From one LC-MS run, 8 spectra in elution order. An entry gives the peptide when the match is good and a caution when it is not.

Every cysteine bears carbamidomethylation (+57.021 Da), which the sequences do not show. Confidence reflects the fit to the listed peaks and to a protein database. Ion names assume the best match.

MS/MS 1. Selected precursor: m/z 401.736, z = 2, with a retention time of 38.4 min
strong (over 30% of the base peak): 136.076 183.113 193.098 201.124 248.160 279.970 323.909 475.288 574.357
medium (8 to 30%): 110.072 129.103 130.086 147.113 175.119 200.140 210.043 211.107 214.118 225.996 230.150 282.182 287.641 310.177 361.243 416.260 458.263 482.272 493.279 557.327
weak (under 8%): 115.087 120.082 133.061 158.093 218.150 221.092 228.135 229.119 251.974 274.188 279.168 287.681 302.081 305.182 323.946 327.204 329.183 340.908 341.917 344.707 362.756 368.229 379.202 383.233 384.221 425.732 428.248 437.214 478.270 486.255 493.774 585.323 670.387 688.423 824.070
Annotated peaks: 129.103: y1-H2O, 130.086: y1-NH3, 147.113: y1, 200.140: int. NI-CO, 201.124: a2, 211.107: b2-H2O, 214.118: int. VN, 228.135: int. NI, 229.119: b2, 230.150: y2-H2O, 248.160: y2, 279.168: y5-NH3 2+, 287.681: y5 2+, 310.177: b3-H2O, 327.204: int. VNI, 329.183: int. NIT, 361.243: y3, 428.248: int. VNIT, 458.263: y4-NH3, 475.288: y4, 557.327: y5-NH3, 574.357: y5
Candidate: EVVNITK [probable, 90%]
Modifications: none; Bonds covered: 5 of 6

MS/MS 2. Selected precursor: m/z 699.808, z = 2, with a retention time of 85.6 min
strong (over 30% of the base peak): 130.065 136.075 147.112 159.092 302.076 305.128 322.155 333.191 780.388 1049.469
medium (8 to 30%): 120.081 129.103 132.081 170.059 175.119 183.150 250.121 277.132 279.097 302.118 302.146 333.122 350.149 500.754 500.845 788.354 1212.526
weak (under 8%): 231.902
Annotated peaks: 129.103: y1-H2O, 136.075: Imm-Y, 147.112: y1, 159.092: Imm-W, 322.155: a2, 333.191: y2, 350.149: b2, 1049.469: y8, 1212.526: y9
Candidate: WYSENEAWWK [probable, 90%]
Modifications: none; Bonds covered: 4 of 9; Source protein: dTDP-glucose 4,6-dehydratase (BSQ49_04020, A0A3Q8CK14); Residues: 318-327; Taxon: Liquorilactobacillus hordei

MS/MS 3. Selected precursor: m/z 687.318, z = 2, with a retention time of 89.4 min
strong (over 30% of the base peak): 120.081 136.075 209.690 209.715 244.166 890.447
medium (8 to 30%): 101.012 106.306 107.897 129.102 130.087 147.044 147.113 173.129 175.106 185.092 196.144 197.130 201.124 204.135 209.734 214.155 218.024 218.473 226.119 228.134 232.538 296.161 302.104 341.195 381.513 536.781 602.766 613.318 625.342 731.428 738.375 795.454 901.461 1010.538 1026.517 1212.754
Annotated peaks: -
Candidate: no peptide assigned

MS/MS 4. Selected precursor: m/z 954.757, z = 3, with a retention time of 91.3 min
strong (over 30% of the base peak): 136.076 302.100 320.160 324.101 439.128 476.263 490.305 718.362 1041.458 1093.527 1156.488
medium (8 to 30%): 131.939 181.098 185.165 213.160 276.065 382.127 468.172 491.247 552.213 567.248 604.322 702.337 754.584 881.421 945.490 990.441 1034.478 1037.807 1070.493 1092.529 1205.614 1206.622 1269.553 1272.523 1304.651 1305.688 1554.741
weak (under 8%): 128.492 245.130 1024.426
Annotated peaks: -
Candidate: unidentified

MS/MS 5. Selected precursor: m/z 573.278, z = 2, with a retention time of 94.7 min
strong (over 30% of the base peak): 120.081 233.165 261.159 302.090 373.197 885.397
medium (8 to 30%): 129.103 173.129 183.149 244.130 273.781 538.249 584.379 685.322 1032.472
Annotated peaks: 120.081: Imm-F, 129.103: y1-H2O, 233.165: a2, 261.159: b2, 538.249: y4, 685.322: y5, 885.397: y7, 1032.472: y8
Candidate: LFAEFFDEK [probable, 90%]
Modifications: none; Bonds covered: 4 of 8; Source protein: Histidine phosphatase family protein (BSQ49_09980, A0A3Q8CE84); Residues: 100-108; Taxon: Liquorilactobacillus hordei

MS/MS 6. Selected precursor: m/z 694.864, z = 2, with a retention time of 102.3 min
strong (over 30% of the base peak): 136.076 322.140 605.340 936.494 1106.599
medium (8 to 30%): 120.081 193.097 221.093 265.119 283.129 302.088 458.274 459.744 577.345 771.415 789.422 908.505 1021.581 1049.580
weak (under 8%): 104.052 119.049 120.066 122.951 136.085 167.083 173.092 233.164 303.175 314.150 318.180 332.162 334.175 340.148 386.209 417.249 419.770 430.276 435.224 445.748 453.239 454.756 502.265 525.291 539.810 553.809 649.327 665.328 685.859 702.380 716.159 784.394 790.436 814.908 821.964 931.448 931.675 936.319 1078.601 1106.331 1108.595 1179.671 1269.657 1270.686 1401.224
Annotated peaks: -
Candidate: no confident match

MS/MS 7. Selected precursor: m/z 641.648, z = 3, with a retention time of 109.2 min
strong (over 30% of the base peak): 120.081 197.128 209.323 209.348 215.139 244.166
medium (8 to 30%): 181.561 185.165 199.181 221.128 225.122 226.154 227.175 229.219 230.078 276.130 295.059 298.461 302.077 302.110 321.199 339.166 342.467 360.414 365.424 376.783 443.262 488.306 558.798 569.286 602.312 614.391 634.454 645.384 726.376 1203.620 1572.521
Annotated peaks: 120.081: Imm-F, 215.139: a2, 225.122: b2-H2O, 226.154: y2-H2O, 230.078: int. ND, 244.166: y2, 339.166: b3-H2O, 558.798: y9 2+, 602.312: y10 2+, 726.376: y12 2+, 1203.620: y10
Candidate: ELNDTFSSYIQHMLPK [probable, 90%]
Modifications: none; Bonds covered: 4 of 15; Source protein: UvrABC system protein A (BSQ49_05845, A0A3S6QPB0); Residues: 54-69; Taxon: Liquorilactobacillus hordei

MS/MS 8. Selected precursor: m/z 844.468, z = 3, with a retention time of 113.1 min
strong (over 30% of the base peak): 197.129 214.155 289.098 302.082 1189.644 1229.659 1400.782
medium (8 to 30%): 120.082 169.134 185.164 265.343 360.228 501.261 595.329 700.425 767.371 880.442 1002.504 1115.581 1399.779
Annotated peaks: 169.134: int. PV-CO, 197.129: int. PV, 214.155: a2, 501.261: b9-H2O 2+, 595.329: y10 2+, 767.371: y6, 880.442: y7, 1002.504: b9-NH3, 1115.581: b10-NH3, 1189.644: y10, 1229.659: b11, 1399.779: y12, 1400.782: y12 iso1
Candidate: QIADNNIHIIPLPVIIDNEVYK [uncertain, 60%]; alternatively none of these [uncertain, 40%]

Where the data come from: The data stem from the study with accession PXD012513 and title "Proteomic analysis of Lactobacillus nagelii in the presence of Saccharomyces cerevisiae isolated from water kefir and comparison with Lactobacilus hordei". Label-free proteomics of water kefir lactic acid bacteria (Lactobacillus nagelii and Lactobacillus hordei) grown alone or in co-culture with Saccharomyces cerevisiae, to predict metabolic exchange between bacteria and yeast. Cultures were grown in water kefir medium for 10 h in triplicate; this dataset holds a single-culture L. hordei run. Sample conditions: organism: Liquorilactobacillus hordei; strain: TMW 1.1822; material: whole culture cells; treatment: none (single culture); time: 10 hour; medium: water kefir medium. Proteins were cut into peptides with trypsin. Spectra from Q Exactive HF, fragmentation method HCD.